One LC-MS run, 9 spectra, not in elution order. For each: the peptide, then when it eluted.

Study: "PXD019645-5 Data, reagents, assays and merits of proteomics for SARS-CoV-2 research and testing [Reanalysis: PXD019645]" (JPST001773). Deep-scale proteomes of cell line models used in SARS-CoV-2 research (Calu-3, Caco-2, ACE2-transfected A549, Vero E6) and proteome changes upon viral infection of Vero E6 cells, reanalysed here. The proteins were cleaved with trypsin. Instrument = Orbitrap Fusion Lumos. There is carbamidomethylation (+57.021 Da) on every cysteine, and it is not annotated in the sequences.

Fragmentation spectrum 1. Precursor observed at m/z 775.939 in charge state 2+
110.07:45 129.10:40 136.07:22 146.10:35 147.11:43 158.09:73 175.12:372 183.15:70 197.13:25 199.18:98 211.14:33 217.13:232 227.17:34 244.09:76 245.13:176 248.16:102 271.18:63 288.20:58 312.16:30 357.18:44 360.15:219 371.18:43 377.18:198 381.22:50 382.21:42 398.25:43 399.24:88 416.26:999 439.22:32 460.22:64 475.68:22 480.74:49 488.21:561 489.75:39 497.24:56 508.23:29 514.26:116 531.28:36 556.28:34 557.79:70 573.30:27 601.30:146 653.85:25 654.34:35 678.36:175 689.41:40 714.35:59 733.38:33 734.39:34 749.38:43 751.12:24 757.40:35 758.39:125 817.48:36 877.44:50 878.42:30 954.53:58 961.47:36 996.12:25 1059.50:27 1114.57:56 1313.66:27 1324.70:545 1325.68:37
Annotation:
ion	m/z
y1 +K	147.11
y2 +T	248.16
y6	689.41
y7 +Q	817.48
y8 +H	954.53
y9 +C	1114.57
y9(2+)	557.79
y11 +PL	1324.70
b2 +LI	227.17
b6	734.39
y1-H2O	129.10
y11-H2O(2+)	653.85
y11-NH3(2+)	654.34
a2	199.18
imm(H)	110.07
Possible peptides:
#1 LIPLCHQLQTVTK | 99%
Elution time: 8.7 minutes

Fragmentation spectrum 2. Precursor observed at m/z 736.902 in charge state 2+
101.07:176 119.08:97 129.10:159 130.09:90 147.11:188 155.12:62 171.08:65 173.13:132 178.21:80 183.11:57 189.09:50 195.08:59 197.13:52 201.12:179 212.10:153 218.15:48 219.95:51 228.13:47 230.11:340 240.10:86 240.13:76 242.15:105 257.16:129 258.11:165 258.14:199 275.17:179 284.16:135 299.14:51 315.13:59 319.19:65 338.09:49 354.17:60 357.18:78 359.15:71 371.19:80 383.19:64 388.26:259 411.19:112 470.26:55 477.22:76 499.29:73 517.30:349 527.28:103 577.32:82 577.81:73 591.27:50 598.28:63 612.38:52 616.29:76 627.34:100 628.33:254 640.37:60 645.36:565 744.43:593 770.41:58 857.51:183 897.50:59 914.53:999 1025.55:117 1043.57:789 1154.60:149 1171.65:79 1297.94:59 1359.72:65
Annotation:
ion	m/z
y1 +K	147.11
y2 +Q	275.17
y3 +L	388.26
y4 +E	517.30
y5 +Q	645.36
y6 +V	744.43
y7 +L	857.51
y8 +G	914.53
y9 +E	1043.57
y12 +STQ	1359.72
b2 +LS	201.12
b6	616.29
y1-H2O	129.10
y1-NH3	130.09
y2-H2O	257.16
y2-NH3	258.14
y4-H2O	499.29
y5-H2O	627.34
y5-NH3	628.33
y8-NH3	897.50
y9-H2O	1025.55
y10-NH3	1154.60
y10-H2O(2+)	577.32
y10-NH3(2+)	577.81
b2-H2O	183.11
b3-H2O	284.16
b6-H2O	598.28
a2	173.13
ST-H2O internal	171.08
ST internal	189.09
TQ-H2O internal	212.10
VQ internal	228.13
TQ internal	230.11
QE-H2O internal	240.10
LQ internal	242.15
QE internal	258.11
QEG internal	315.13
VQE internal	357.18
TQE internal	359.15
LVQE internal	470.26
imm(Q)	101.07
Possible peptides:
#1 LSTQEGLVQELQK | 99%
Elution time: 9.7 minutes

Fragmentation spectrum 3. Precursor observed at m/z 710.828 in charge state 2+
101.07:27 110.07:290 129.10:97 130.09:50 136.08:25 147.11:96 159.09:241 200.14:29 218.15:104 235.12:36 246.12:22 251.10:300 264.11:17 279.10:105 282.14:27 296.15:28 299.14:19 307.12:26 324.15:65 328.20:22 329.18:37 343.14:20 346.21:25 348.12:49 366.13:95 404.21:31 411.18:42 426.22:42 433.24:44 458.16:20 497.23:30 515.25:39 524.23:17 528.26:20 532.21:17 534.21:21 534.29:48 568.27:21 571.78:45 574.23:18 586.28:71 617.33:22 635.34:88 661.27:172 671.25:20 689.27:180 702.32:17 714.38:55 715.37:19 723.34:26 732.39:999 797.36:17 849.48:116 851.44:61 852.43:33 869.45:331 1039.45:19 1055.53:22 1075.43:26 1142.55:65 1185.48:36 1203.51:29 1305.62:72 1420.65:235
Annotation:
ion	m/z
y1 +K	147.11
y2 +A	218.15
y3 +Q	346.21
y4 +S	433.24
y5 +T	534.29
y6 +T	635.34
y7 +P	732.39
y8 +H	869.45
y9 +W	1055.53
y9(2+)	528.26
y10 +S	1142.55
y10(2+)	571.78
y11 +Y	1305.62
b2 +DY	279.10
b3 +S	366.13
b5 +WH	689.27
b9	1075.43
b10 +Q	1203.51
y1-H2O	129.10
y1-NH3	130.09
y2-H2O	200.14
y3-H2O	328.20
y3-NH3	329.18
y6-H2O	617.33
y7-H2O	714.38
y7-NH3	715.37
y8-H2O	851.44
y8-NH3	852.43
y8-H2O(2+)	426.22
b3-H2O	348.12
b5-H2O	671.25
b10-H2O	1185.48
a2	251.10
a5	661.27
precursor-NH3(2+)	702.32
precursor	1420.65
HP internal	235.12
WH-CO internal	296.15
WH internal	324.15
SWH internal	411.18
PTTSQ internal	515.25
PTTSQA internal	586.28
imm(Q)	101.07
imm(H)	110.07
imm(Y)	136.08
imm(W)	159.09
Possible peptides:
#1 DYSWHPTTSQAK | 99%
Elution time: 5.8 minutes

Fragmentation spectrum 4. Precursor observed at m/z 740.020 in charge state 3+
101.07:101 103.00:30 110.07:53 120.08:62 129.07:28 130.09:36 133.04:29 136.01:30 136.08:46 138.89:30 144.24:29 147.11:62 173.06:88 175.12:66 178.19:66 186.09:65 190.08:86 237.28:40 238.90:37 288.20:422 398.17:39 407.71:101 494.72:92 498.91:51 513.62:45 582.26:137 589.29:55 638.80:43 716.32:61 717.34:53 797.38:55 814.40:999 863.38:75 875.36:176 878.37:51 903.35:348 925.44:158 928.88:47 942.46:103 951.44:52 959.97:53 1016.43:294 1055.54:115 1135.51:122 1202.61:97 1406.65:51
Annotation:
ion	m/z
y1 +R	175.12
y2 +L	288.20
y5 +GED	589.29
y7 +PQ	814.40
y7(2+)	407.71
y8 +Q	942.46
y9 +L	1055.54
y10 +F	1202.61
b2 +DG	173.06
b4 +QP	398.17
b8	903.35
b9 +L	1016.43
b10(2+) +F	582.26
b11(2+) +L	638.80
y7-NH3	797.38
y8-NH3	925.44
a8	875.36
GQ internal	186.09
PAHCHL internal	716.32
imm(Q)	101.07
imm(H)	110.07
imm(F)	120.08
imm(C(cam))	133.04
Possible peptides:
#1 DGQPAHCHLFLQPQGEDLR | 99%
Elution time: 8.4 minutes

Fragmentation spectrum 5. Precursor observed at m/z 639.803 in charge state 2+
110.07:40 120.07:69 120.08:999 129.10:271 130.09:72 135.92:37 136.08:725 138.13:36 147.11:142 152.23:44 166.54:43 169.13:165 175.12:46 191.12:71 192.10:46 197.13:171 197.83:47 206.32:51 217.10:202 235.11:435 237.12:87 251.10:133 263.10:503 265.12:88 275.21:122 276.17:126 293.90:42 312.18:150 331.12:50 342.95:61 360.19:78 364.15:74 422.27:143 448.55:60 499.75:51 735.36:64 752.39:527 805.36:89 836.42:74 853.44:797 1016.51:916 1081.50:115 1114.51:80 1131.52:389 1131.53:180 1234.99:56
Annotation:
ion	m/z
y1 +K	147.11
y2 +K	275.21
y3 +F	422.27
y6 +NSE	752.39
y7 +T	853.44
y8 +Y	1016.51
y9 +D	1131.53
b2 +FD	263.10
y1-H2O	129.10
y1-NH3	130.09
y6-NH3	735.36
y7-NH3	836.42
y8-H2O(2+)	499.75
y9-NH3	1114.51
a2	235.11
YT-CO internal	237.12
YT internal	265.12
FK internal	276.17
NSE internal	331.12
SEF internal	364.15
imm(F)	120.08
imm(Y)	136.08
Possible peptides:
#1 FDYTNSEFKK | 99%
Elution time: 6.0 minutes

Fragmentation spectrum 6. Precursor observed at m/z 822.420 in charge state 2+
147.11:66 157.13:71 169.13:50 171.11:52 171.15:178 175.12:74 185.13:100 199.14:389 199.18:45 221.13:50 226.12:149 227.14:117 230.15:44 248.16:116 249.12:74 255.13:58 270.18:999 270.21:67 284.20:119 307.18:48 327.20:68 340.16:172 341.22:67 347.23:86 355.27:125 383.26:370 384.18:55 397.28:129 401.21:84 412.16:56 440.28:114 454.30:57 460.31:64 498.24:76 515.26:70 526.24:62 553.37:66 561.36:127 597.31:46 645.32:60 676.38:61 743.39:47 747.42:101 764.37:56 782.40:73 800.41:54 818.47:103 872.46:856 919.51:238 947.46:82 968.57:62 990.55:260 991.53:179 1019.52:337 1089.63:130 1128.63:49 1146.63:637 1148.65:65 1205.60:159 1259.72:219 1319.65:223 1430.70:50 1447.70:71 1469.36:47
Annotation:
ion	m/z
y1 +R	175.12
y3 +PE	401.21
y4 +N	515.26
y7 +PIF	872.46
y8 +F	1019.52
y9 +W	1205.60
y10 +N	1319.65
y11 +Q	1447.70
y3-NH3	384.18
y12-NH3(2+)	764.37
b3-H2O	307.18
a2	169.13
PQN internal	340.16
PQNW internal	526.24
Possible peptides:
#1 VPQNWFPIFNPER | 99%
Elution time: 14.9 minutes

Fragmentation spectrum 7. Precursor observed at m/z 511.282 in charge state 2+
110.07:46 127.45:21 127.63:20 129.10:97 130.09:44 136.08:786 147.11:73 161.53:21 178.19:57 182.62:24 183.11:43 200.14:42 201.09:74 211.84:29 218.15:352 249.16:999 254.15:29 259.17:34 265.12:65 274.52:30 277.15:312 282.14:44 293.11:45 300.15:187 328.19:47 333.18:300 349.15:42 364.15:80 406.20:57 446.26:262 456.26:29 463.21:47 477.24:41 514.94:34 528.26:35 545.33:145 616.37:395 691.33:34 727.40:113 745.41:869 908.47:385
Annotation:
ion	m/z
y1 +K	147.11
y2 +A	218.15
y3 +D	333.18
y4 +I	446.26
y5 +V	545.33
y6 +A	616.37
y7 +E	745.41
y8 +Y	908.47
b2 +LY	277.15
b3 +E	406.20
b4 +A	477.24
y1-H2O	129.10
y1-NH3	130.09
y2-H2O	200.14
y7-H2O	727.40
a2	249.16
EA internal	201.09
YE-CO internal	265.12
EAV-H2O internal	282.14
YE internal	293.11
EAV internal	300.15
VID internal	328.19
YEAV internal	463.21
imm(Y)	136.08
Possible peptides:
#1 LYEAVIDAK | 99%
Elution time: 8.4 minutes

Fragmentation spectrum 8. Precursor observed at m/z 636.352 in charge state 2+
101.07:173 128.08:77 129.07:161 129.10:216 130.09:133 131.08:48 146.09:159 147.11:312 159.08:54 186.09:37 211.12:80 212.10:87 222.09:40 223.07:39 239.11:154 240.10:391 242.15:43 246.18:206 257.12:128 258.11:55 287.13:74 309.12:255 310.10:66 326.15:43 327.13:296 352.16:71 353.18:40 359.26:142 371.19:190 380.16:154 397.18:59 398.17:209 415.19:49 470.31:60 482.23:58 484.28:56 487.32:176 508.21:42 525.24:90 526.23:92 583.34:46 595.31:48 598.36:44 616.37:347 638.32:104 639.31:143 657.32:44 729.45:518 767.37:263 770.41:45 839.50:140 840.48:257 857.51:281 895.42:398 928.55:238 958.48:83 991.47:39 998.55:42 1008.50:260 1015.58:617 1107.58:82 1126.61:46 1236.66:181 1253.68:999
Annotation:
ion	m/z
y1 +K	147.11
y2 +V	246.18
y3 +L	359.26
y4 +Q	487.32
y5 +E	616.37
y6 +L	729.45
y7 +Q	857.51
y8 +A	928.55
y9 +S	1015.58
b2 +QQ	257.12
b4 +SA	415.19
y1-H2O	129.10
y1-NH3	130.09
y5-H2O	598.36
y7-H2O	839.50
y7-NH3	840.48
y9-NH3	998.55
y10-NH3	1126.61
b2-H2O	239.11
b2-NH3	240.10
b3-H2O	326.15
b3-NH3	327.13
b4-H2O	397.18
b4-NH3	398.17
b5-H2O	525.24
b5-NH3	526.23
b6-H2O	638.32
b6-NH3	639.31
b7-H2O	767.37
b8-H2O	895.42
b9-H2O	1008.50
b10-H2O	1107.58
a1	101.07
SA-CO internal	131.08
SA internal	159.08
QL internal	242.15
EQ internal	258.11
QSA internal	287.13
QLE-H2O internal	353.18
QLE internal	371.19
LEQL internal	484.28
Possible peptides:
#1 QQSAQLEQLVK | 99%
Elution time: 8.2 minutes

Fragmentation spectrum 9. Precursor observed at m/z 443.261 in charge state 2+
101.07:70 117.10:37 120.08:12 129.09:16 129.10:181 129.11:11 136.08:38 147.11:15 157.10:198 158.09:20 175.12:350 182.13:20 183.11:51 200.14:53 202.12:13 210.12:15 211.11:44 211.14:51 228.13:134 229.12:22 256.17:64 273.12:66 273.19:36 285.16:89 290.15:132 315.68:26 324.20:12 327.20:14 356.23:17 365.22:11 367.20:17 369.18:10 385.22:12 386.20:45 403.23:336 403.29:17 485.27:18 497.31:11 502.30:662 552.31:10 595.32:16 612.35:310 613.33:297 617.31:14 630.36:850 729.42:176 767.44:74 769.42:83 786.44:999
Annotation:
ion	m/z
y1 +R	175.12
y2 +D	290.15
y3 +L	403.23
y4 +V	502.30
y5 +Q	630.36
y5(2+)	315.68
y6 +V	729.42
y6(2+)	365.22
y7 +G	786.44
b2 +VG	157.10
b3 +V	256.17
y1-NH3	158.09
y2-NH3	273.12
y3-H2O	385.22
y3-NH3	386.20
y4-NH3	485.27
y5-H2O	612.35
y5-NH3	613.33
y7-NH3	769.42
b4-NH3	367.20
a2	129.10
VQ-CO internal	200.14
VQ internal	228.13
LD internal	229.12
GVQ internal	285.16
VQV internal	327.20
imm(Q)	101.07
imm(R)	129.11
Possible peptides:
#1 VGVQVLDR | 99%
Elution time: 7.4 minutes